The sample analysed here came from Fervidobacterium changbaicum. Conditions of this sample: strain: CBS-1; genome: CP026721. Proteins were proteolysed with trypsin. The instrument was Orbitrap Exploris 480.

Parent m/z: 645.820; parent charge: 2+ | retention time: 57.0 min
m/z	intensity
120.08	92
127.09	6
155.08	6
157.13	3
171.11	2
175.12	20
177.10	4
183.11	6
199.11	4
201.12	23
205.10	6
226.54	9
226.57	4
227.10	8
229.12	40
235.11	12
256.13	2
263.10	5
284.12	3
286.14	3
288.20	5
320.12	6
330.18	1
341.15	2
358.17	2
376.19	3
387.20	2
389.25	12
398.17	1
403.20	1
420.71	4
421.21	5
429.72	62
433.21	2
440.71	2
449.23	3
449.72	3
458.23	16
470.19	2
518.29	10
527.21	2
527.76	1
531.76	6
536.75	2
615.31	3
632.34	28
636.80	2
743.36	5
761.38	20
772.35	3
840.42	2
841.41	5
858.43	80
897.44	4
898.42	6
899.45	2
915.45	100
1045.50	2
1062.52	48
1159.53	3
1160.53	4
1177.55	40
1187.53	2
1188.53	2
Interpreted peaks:
imm. F	120.08
internal GP-CO	127.09
internal GP	155.08
y1	175.12
internal FG-CO	177.10
internal PE-CO	199.11
a2	201.12
internal FG	205.10
internal PE	227.10
b2	229.12
internal DF-CO	235.11
internal DF	263.10
internal GPE	284.12
y2	288.20
internal DFG	320.12
internal PEN	341.15
b3-H2O	358.17
b3	376.19
y3	389.25
internal GPEN	398.17
y7-H2O++	420.71
y7++	429.72
b4	433.21
y8-H2O++	449.23
y8-NH3++	449.72
y8++	458.23
internal PENE	470.19
y4	518.29
y9++	531.76
y5-NH3	615.31
y5	632.34
y6-H2O	743.36
y6	761.38
y7-H2O	840.42
y7-NH3	841.41
y7	858.43
y8-H2O	897.44
y8-NH3	898.42
y8	915.45
y9-NH3	1045.50
y9	1062.52
y10-H2O	1159.53
y10-NH3	1160.53
y10	1177.55
Top candidate: IDFGPENETIR - 0.99
Modifications: none | Formula: C56H87N15O20 | Calculated monoisotopic mass: 1289.6252 Da | Matched intensity: 93% | Bond coverage: 10 of 10 | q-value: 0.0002 | Taxon: Fervidobacterium changbaicum | Precursor neutral mass: 1289.625 Da